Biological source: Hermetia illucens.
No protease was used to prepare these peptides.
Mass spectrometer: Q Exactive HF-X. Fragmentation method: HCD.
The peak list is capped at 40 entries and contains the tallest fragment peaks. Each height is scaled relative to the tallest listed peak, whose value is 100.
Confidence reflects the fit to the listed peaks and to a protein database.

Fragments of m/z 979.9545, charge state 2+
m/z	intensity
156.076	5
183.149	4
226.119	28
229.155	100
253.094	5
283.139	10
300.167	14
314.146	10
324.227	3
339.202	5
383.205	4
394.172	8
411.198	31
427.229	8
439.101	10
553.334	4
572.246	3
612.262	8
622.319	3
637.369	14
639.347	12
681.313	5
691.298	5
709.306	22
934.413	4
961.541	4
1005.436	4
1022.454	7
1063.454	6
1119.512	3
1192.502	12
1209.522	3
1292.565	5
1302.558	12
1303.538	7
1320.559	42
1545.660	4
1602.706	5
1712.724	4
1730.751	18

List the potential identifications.
EWNAAHPQEEQPQGQPI
Probability: 99%
Runners-up: none in contention

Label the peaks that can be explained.
226.119 int PQ, 229.155 y2+, 283.139 int PQG, 314.146 int QGQ, 339.202 y3-H2O+, 411.198 int QPQG, 572.246 b5+, 612.262 int PQEEQ, 622.319 y6-NH3+, 639.347 y6+, 681.313 a6+, 691.298 b6-H2O+, 709.306 b6+, 934.413 b8+, 1063.454 b9+, 1192.502 b10+, 1292.565 a11+, 1302.558 b11-H2O+, 1303.538 b11-NH3+, 1320.559 b11+, 1545.660 b13+, 1602.706 b14+, 1730.751 b15+

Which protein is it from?
Uncharacterized protein (HERILL_LOCUS5467, A0A7R8ULW8), residues 107 to 123.

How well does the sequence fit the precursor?
With a calculated m/z of 979.9532, the error comes to +1.3 ppm.

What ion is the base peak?
Ion: y2+. m/z: 229.155. Corresponds to the last 2 residues (PI), charge 1+.